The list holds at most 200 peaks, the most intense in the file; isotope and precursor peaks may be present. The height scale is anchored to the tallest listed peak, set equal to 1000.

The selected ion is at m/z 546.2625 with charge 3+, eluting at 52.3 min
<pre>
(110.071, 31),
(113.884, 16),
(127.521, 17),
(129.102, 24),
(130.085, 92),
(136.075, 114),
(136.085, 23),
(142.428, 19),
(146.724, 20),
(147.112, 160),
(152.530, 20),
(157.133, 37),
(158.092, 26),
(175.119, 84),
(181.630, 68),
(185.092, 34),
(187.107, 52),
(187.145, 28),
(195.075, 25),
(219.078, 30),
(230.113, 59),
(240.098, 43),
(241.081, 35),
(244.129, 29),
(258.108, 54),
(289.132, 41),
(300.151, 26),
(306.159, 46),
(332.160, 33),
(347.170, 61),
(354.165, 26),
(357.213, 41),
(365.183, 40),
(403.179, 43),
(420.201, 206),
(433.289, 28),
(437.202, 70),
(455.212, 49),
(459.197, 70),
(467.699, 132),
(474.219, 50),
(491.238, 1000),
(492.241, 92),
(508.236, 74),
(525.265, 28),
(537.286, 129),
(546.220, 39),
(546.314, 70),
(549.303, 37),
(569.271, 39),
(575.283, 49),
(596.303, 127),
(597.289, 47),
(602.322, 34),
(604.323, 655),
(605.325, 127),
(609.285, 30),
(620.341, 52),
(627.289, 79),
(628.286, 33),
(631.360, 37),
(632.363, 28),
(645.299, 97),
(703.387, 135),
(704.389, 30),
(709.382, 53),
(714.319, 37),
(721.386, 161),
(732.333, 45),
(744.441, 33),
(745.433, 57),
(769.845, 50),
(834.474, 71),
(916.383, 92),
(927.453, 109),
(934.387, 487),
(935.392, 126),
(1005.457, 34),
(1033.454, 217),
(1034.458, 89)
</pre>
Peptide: YGTHSVSSDVIANMR, very strong, 99%
Mods: none | Calculated monoisotopic mass: 1635.7675 Da | Intensity explained: 61% | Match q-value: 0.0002
Fragment assignments: 110.071 = imm H | 136.075 = imm Y | 158.092 = y1-NH3+ | 175.119 = y1+ | 187.107 = SV internal | 289.132 = y2-NH3+ | 306.159 = y2+ | 403.179 = y3-NH3+ | 420.201 = y3+ | 459.197 = b4+ | 467.699 = b9++ | 491.238 = y4+ | 492.241 = y4+ isotope | 604.323 = y5+ | 605.325 = y5+ isotope | 627.289 = b6-H2O+ | 645.299 = b6+ | 703.387 = y6+ | 704.389 = y6+ isotope | 714.319 = b7-H2O+ | 732.333 = b7+ | 916.383 = b9-H2O+ | 934.387 = b9+ | 935.392 = b9+ isotope | 1005.457 = a10+ | 1033.454 = b10+ | 1034.458 = b10+ isotope

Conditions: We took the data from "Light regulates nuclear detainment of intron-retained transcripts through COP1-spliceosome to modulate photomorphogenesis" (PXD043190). Organism: Arabidopsis thaliana. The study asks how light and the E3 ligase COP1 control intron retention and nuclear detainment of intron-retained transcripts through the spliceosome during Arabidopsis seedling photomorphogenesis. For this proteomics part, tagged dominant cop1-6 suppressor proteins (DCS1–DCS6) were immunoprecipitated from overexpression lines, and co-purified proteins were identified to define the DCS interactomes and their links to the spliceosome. Experimental condition: genotype: DCS3 overexpression (HA tag); treatment: immunoprecipitation bait DCS3 (HA tag). enzyme=trypsin. Precursors were fragmented using HCD; instrument: Orbitrap Fusion.